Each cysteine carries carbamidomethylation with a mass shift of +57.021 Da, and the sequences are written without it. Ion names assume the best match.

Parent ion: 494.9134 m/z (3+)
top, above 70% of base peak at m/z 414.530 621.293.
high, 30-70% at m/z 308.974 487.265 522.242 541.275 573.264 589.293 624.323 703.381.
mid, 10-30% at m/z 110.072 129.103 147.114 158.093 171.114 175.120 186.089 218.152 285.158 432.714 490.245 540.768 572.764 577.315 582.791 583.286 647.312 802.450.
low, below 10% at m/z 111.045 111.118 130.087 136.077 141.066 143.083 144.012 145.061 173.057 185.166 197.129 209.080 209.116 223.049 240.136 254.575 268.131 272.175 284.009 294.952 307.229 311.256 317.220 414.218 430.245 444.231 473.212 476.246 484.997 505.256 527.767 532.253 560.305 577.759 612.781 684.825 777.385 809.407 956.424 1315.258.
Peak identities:
* 110.07 = imm. H
* 158.09 = y1-NH3
* 175.12 = y1
* 414.53 = y12³⁺
* 430.25 = y4
* 487.27 = y5
* 490.25 = y10-CH4SO²⁺
* 522.24 = y10²⁺
* 540.77 = y11-CH4SO²⁺
* 572.76 = y11²⁺
* 573.26 = y11²⁺ iso1
* 589.29 = y12-CH4SO²⁺
* 612.78 = y12-NH3²⁺
* 621.29 = y12²⁺
* 624.32 = y6
* 809.41 = y8
First choice: GALPTSM[Oxidation]GQHGPSAR
Chance of being right: 0.99
Modified residues: oxidation on M7 | Theoretical neutral mass: 1481.7045 Da | Explained intensity: 49% | Bond coverage: 8 of 14 | Source protein: Tumor necrosis factor receptor superfamily member 10A (TNFRSF10A, O00220) | Position in protein: 53-67 | Protein's organism: Homo sapiens | Stretches of unproven order: G1-L3, S6-M7, G8-Q9, P12-A14

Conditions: The origin of the sample is Homo sapiens. The protease used was trypsin. Fragmented using HCD.